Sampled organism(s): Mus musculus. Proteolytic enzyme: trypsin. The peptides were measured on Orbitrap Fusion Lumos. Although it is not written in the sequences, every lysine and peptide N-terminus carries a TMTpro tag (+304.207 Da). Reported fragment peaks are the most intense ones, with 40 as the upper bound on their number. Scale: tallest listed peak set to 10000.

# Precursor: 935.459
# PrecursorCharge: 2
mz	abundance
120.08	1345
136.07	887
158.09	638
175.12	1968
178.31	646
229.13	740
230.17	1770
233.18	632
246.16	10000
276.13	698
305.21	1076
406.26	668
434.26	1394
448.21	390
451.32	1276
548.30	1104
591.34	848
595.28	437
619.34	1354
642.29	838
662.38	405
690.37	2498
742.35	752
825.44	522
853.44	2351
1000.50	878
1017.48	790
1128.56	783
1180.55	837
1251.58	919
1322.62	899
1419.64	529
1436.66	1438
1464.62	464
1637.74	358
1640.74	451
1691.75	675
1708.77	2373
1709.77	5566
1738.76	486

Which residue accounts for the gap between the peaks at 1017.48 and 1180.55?
The interval measures 163.07 and matches tyrosine (Y), residue mass 163.06.

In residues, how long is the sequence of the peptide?
The peptide is 13 residues long.

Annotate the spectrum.
120.08 = imm(F), 136.07 = imm(Y), 158.09 = y1-NH3, 175.12 = y1, 229.13 = y2-NH3, 246.16 = y2, 276.13 = FQ internal, 305.21 = tag ion, 406.26 = a1, 434.26 = b1, 448.21 = y4, 548.30 = b2, 591.34 = a3, 595.28 = y5, 619.34 = b3, 662.38 = a4, 690.37 = b4, 742.35 = y6, 825.44 = a5, 853.44 = b5, 1000.50 = b6, 1017.48 = y8, 1128.56 = b7, 1180.55 = y9, 1251.58 = y10, 1322.62 = y11, 1419.64 = y12-NH3, 1436.66 = y12

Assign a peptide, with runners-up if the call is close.
ENAAYFQFFSDAR - 99%